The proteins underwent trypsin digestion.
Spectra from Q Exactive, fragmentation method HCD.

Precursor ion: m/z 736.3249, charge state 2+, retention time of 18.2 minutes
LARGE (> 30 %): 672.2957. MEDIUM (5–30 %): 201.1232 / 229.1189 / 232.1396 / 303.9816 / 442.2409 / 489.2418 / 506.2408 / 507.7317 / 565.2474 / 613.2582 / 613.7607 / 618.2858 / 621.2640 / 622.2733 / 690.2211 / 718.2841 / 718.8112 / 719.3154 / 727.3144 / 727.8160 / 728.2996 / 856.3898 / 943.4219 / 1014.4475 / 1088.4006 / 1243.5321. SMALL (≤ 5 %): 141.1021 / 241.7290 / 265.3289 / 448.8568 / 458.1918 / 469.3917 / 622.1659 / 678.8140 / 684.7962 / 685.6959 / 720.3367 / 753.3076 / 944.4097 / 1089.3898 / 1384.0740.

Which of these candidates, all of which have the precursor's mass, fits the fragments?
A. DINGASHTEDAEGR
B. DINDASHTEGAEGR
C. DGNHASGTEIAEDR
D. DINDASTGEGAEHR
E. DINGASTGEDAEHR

B fits best. A count of matched b and y ions gives 6 for A, 14 for B, 1 for C, 10 for D and 5 for E.

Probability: 99%
Marked peaks: a2 (201.1232), b2 (229.1189), y2 (232.1396), b4 (458.1918), y5 (489.2418), y10++ (507.7317), y11++ (565.2474), y12-H2O++ (613.2582), y12-NH3++ (613.7607), y6 (618.2858), y12++ (622.2733), y13++ (678.8140), parent-H2O++ (727.3144), parent-NH3++ (727.8160), b7 (753.3076), y8 (856.3898), y9 (943.4219), y10 (1014.4475), y12 (1243.5321)